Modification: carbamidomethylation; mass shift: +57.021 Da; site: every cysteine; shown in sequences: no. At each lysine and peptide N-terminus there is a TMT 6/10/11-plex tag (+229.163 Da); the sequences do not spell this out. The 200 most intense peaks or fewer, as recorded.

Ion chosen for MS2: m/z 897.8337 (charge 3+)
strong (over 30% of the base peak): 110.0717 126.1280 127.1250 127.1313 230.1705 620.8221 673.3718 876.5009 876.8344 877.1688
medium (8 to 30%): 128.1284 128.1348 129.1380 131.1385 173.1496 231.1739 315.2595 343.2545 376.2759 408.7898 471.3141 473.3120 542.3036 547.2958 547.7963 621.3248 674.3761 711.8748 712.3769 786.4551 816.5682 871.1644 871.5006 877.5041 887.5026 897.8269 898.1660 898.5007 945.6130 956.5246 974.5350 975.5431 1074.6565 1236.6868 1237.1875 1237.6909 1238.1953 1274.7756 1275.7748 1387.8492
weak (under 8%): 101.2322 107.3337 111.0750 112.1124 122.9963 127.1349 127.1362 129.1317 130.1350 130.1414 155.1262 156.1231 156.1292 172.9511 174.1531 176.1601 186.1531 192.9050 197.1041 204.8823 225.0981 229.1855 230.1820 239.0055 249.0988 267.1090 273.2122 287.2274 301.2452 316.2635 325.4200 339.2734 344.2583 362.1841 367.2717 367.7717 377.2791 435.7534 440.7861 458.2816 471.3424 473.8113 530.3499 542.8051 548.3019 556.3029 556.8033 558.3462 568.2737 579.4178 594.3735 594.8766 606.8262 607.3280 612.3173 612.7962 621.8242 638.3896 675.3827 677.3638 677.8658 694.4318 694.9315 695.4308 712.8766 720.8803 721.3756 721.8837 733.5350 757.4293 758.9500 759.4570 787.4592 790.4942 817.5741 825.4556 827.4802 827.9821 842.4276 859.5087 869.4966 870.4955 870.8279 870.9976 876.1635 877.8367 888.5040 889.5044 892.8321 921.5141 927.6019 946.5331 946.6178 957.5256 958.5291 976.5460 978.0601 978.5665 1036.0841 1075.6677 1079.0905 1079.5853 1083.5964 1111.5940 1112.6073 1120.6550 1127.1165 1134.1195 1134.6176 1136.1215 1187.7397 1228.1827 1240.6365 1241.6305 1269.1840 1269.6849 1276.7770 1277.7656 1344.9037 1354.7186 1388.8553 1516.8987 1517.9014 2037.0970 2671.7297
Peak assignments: 376.28: y1 +K | 733.54: y2 +K | 367.27: y2++ | 440.79: y3++ +M[+15.9949] | 343.25: b1 +I | 471.31: b2 +Q | 558.35: b3 +S | 673.37: b4 +D | 786.46: b5 +L | 887.50: b6 +T | 974.54: b7 +S | 1111.59: b8 +H | 556.30: b8++ | 1240.64: b9 +E | 620.82: b9++ | 677.36: b10++ +I | 720.88: b11++ +S | 816.57: y3-CH4SO | 408.79: y3-CH4SO++ | 945.61: y4-CH4SO | 1074.66: y5-CH4SO | 1187.74: y6-CH4SO | 1274.78: y7-CH4SO | 1387.85: y8-CH4SO | 1516.90: y9-CH4SO | 869.50: b6-H2O | 956.52: b7-H2O | 547.30: b8-H2O++ | 711.87: b11-H2O++ | 315.26: a1 | 530.35: a3 | 859.51: a6 | 1083.60: a8 | 876.50: precursor-CH4SO+++ | 897.83: precursor+++ | 197.10: int SH-CO | 225.10: int SH | 249.10: int HE-H2O | 267.11: int HE | 110.07: immonium H | 230.17: intact tag | 126.13: tag reporter | 127.13: tag reporter | 127.13: tag reporter | 127.13: tag reporter | 127.14: tag reporter | 128.13: tag reporter | 128.13: tag reporter | 129.13: tag reporter | 129.14: tag reporter | 130.14: tag reporter | 130.14: tag reporter | 131.14: tag reporter | 111.08: immonium H iso1 | 231.17: intact tag iso1 | 316.26: a1 iso1 | 344.26: b1 iso1 | 377.28: y1 iso1 | 547.80: b8-H2O++ iso1 | 548.30: b8-H2O++ iso2 | 556.80: b8++ iso1 | 621.32: b9++ iso1 | 621.82: b9++ iso2 | 674.38: b4 iso1 | 675.38: b4 iso2 | 677.87: b10++ iso1 | 712.38: b11-H2O++ iso1 | 712.88: b11-H2O++ iso2 | 721.38: b11++ iso1 | 721.88: b11++ iso2 | 787.46: b5 iso1 | 817.57: y3-CH4SO iso1 | 876.83: precursor-CH4SO+++ iso1 | 877.17: precursor-CH4SO+++ iso2 | 877.50: precursor-CH4SO+++ iso3 | 888.50: b6 iso1 | 889.50: b6 iso2 | 898.17: precursor+++ iso1 | 898.50: precursor+++ iso2 | 946.62: y4-CH4SO iso1 | 957.53: b7-H2O iso1 | 958.53: b7-H2O iso2 | 975.54: b7 iso1 | 976.55: b7 iso2 | 1075.67: y5-CH4SO iso1 | 1241.63: b9 iso1 | 1275.77: y7-CH4SO iso1 | 1276.78: y7-CH4SO iso2 | 1388.86: y8-CH4SO iso1 | 1517.90: y9-CH4SO iso1
First choice: IQSDLTSHEISLEEM[+15.9949]KK (confidence 99%)
PTMs: oxidation on M15 | Formula: C108[13C]12H202N25[15N]3O38S | Theoretical neutral mass: 2690.4769 Da | Precursor error: +0.9 ppm | Matched intensity: 78% | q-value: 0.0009 | Protein: Dystrophin (Dmd, P11531) | Protein positions: 1415-1431 | Observed mass: 2690.479 Da

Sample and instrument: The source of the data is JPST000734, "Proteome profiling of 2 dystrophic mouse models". The sample under study is from Mus musculus. The sample: strain: C57BL/6 background; material: tibialis anterior muscle; health: mixed: healthy and Duchenne muscular dystrophy models; multiplexed genotypes: wild type, mdx, mdx52 (3 mice each); fraction: IEF fraction 72. Digestion was done with trypsin. Acquisition: HCD on Q Exactive.